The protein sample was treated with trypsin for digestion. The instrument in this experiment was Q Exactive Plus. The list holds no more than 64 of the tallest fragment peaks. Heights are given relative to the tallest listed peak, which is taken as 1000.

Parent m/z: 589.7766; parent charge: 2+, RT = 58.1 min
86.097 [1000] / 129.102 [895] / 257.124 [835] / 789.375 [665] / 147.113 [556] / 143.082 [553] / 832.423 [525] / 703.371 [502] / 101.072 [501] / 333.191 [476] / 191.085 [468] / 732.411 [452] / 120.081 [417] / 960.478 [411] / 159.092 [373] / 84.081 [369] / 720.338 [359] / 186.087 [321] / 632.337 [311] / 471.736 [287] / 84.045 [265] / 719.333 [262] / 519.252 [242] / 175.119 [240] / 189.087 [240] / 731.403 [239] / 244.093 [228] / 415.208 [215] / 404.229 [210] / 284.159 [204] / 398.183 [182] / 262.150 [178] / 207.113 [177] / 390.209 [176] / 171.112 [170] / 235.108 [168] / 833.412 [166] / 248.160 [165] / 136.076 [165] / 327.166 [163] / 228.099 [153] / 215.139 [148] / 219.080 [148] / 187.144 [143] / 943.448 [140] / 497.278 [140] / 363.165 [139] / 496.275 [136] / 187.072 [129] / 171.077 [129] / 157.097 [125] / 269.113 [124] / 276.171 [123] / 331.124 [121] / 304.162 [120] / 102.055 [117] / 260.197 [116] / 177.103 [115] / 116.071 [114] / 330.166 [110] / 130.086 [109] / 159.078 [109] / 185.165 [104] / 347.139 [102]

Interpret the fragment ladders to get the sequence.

From precursor m/z 589.7766 and charge 2+, the neutral mass comes to 1177.539 Da.

From a start of water plus a proton (19.018), the y ions read from the C-terminal end:
y1 175.119: +156.101 = R
y2 262.150: +87.031 = S
y3 390.209: +128.059 = Q
y4 519.252: +129.043 = E
y5 632.337: +113.085 = L/I
y6 703.371: +71.034 = A
y7 832.423: +129.052 = E
y8 960.478: +128.055 = Q
From: last y ion; to: whole peptide (MH+); difference: 218.07 = possibly A + M(+15.99), or M + S (order not shown)

b series, read from the N-terminus, starting from a proton (1.007):
b2 219.080: +218.073 = possibly A + M(+15.99), or M + S (order not shown)
b3 347.139: +128.059 = Q

The steps fix [gap 218.073]QEALEQSR, where a mass stands for residues that they leave open. I and L are not distinguished.

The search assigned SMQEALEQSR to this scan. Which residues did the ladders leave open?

218.073 = SM (calculated 218.073)
Its calculated mass is 1177.540 Da, and the precursor gives 1177.539.

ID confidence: very high
Matched peaks: 86.097 is imm L/I; 832.423 is y7; 703.371 is y6; 101.072 is imm Q; 191.085 is a2; 960.478 is y8; 632.337 is y5; 471.736 is y8-H2O++; 84.045 is imm E-H2O; 519.252 is y4; 175.119 is y1; 262.150 is y2; 390.209 is y3; 219.080 is b2; 943.448 is y8-NH3; 102.055 is imm E; 347.139 is b3